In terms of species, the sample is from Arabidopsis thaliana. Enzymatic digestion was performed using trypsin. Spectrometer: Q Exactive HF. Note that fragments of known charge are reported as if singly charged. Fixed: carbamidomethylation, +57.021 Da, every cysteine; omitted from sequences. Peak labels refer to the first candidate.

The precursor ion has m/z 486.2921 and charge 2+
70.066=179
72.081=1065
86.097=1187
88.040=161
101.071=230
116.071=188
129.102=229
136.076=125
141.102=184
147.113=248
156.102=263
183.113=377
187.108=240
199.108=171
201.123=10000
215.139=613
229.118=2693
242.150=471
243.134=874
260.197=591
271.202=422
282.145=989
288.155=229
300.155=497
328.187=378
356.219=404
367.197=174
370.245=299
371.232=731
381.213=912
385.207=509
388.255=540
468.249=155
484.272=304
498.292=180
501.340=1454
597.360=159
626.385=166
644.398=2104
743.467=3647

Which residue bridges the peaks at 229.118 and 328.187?
The residue mass of valine (V) is 99.068, which matches the gap of 99.069.

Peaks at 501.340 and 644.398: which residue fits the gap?
The gap comes to 143.058. The residue that fits is glutamate (E) with methylation, residue mass 143.058.

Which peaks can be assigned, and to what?
imm(V) = 72.081; imm(L/I) = 86.097; a1+ = 88.040; imm(Q) = 101.071; y1-H2O+ = 129.102; y1+ = 147.113; a2+ = 201.123; int. VE[+14.0157]-CO = 215.139; b2+ = 229.118; int. LQ = 242.150; int. VE[+14.0157] = 243.134; y2+ = 260.197; b3+ = 328.187; int. IVE[+14.0157] = 356.219; int. E[+14.0157]LQ-H2O = 367.197; y3-H2O+ = 370.245; y3-NH3+ = 371.232; int. E[+14.0157]LQ = 385.207; y3+ = 388.255; int. E[+14.0157]LQL = 498.292; y4+ = 501.340; y5-H2O+ = 626.385; y5+ = 644.398; y6+ = 743.467

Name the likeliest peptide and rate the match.
DIVE[+14.0157]LQLK
P(correct): 0.90

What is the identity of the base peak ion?
m/z 201.123: a2+, the first 2 residues (DI), charge 1+, minus CO.

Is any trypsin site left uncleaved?
None present.

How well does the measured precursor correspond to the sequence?
With a calculated m/z of 486.2922, the error comes to -0.3 ppm.